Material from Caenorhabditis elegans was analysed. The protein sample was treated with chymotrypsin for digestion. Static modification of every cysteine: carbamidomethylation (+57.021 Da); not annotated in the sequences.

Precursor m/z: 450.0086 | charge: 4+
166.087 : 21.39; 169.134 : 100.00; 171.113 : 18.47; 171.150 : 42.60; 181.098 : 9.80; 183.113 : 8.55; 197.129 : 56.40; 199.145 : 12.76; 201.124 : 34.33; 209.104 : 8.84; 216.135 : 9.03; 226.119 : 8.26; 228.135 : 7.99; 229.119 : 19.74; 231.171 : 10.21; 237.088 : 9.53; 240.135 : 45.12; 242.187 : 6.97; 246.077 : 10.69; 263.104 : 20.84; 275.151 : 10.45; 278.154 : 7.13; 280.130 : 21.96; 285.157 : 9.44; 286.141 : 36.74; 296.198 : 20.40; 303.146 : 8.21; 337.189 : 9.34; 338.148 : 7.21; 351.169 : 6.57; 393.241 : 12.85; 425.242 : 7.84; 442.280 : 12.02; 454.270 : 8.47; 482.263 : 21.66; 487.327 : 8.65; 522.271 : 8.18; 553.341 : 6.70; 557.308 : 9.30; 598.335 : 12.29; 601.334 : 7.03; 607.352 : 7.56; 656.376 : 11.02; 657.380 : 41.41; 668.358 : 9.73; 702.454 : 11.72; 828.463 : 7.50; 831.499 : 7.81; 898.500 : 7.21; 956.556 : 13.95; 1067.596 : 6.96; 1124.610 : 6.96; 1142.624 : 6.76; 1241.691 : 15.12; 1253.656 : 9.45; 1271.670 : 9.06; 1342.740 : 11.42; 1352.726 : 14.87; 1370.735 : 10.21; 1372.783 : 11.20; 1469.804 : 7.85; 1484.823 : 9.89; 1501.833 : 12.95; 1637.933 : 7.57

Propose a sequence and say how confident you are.
- PVVEGVEKQESKKQVL (confidence 99%)

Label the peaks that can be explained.
169.134 is a2, 197.129 is b2, 231.171 is y2, 286.141 is int(VEG), 296.198 is b3, 425.242 is b4, 454.270 is a5, 482.263 is b5, 487.327 is y4, 702.454 is y6, 831.499 is y7, 1372.783 is y12, 1501.833 is y13

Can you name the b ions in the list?
b2, b3, b4 and b5.

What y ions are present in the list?
y2, y4, y6, y7, y12 and y13.

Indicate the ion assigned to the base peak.
The ion a2 gives the peak at m/z 169.134; it corresponds to the first 2 residues (PV), charge 1+, minus CO.